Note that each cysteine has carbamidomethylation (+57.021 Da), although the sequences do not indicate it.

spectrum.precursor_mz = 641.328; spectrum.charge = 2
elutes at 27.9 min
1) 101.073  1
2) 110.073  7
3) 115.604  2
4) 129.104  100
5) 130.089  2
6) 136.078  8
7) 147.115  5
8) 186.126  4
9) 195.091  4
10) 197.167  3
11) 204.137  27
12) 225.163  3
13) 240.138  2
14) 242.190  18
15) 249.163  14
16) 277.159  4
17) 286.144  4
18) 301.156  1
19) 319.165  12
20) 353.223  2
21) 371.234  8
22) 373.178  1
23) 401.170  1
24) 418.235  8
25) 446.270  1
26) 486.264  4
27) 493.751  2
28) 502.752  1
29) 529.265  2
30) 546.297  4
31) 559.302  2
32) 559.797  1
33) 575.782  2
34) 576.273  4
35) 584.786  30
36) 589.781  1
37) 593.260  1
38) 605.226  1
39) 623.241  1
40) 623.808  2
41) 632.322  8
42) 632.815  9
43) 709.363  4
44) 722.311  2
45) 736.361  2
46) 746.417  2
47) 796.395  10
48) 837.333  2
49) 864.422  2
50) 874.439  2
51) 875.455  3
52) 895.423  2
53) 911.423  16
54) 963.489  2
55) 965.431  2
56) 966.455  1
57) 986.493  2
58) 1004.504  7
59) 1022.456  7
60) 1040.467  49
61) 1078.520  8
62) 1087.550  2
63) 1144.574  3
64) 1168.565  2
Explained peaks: 101.073 (imm Q), 129.104 (y1-H2O), 130.089 (y1-NH3), 136.078 (imm Y), 147.115 (y1), 186.126 (y2-H2O), 204.137 (y2), 225.163 (b2-NH3), 242.190 (b2), 301.156 (y3-H2O), 319.165 (y3), 353.223 (b3-H2O), 371.234 (b3), 373.178 (int(KED)), 418.235 (y4), 486.264 (b4), 529.265 (y5-NH3), 546.297 (y5), 575.782 (y10-H2O(2+)), 576.273 (y10-NH3(2+)), 584.786 (y10(2+)), 632.322 (precursor-H2O(2+)), 632.815 (precursor-NH3(2+)), 709.363 (y6), 736.361 (b6), 796.395 (y7), 864.422 (b7), 911.423 (y8), 963.489 (b8), 1022.456 (y9-H2O), 1040.467 (y9), 1078.520 (b9), 1168.565 (y10)
Interpretation: LKEDSYQVDGK (confidence 0.99)
Mods: none | Formula: C55H88N14O21 | Calculated monoisotopic mass: 1280.6248 Da | Cleavages seen: 10 of 10 | From protein: Aldose 1-epimerase family protein (RAK27_17895, A0AAW9KA81) | Residues: 56-66

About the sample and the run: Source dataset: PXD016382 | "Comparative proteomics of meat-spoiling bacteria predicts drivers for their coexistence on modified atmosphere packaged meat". Experimental condition: material: bacterial cells; medium: meat simulation medium; time: exponential growth phase. The proteins had been digested by trypsin. Spectra were acquired by HCD fragmentation; the instrument was Q Exactive HF-X.